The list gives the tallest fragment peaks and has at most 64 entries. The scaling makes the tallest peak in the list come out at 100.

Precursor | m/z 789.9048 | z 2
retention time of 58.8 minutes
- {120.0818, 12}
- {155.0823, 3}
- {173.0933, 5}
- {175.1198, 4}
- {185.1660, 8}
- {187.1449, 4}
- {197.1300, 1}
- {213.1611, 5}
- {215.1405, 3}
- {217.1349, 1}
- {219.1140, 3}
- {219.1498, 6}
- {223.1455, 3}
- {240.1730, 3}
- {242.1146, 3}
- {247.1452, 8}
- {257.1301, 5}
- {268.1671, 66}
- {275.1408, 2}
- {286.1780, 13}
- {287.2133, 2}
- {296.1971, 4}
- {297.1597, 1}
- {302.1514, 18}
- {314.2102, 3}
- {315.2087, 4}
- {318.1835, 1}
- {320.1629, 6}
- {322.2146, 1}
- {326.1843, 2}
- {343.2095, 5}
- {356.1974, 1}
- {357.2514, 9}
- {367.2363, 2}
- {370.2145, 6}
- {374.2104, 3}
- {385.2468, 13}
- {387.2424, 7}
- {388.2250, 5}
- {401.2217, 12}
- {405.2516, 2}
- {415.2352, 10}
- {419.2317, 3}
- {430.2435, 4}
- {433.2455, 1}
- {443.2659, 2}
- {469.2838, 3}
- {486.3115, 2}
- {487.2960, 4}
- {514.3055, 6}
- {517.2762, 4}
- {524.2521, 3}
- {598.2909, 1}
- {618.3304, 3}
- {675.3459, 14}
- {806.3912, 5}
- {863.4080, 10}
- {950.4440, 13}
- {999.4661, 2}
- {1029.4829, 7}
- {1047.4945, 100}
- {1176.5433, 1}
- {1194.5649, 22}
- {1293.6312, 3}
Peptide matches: {"ATIVFPSGMGTSSPAR": "99%"}
Calculated monoisotopic mass: 1577.7872 Da | Mass error: +5.0 ppm | Protein: Programmed cell death protein 1 (PDCD1, Q15116) | Species: Homo sapiens | Precursor neutral mass: 1577.795 Da
Peak assignments: 175.1198 y1 | 343.2095 y3 | 430.2435 y4 | 517.2762 y5 | 618.3304 y6 | 675.3459 y7 | 806.3912 y8 | 863.4080 y9 | 950.4440 y10 | 1047.4945 y11 | 524.2521 y11++ | 1194.5649 y12 | 1293.6312 y13 | 173.0933 b2 | 286.1780 b3 | 385.2468 b4 | 326.1843 y3-NH3 | 1029.4829 y11-H2O | 1176.5433 y12-H2O | 155.0823 b2-H2O | 268.1671 b3-H2O | 367.2363 b4-H2O | 514.3055 b5-H2O | 357.2514 a4 | 185.1660 internal-IV-CO | 187.1449 internal-TI-CO | 197.1300 internal-TI-H2O | 213.1611 internal-IV | 215.1405 internal-TI | 219.1498 internal-VF-CO | 242.1146 internal-PSG | 247.1452 internal-VF | 296.1971 internal-TIV-H2O | 314.2102 internal-TIV | 120.0818 imm(F)

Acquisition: Organism: Homo sapiens. Precursor fragmentation: HCD.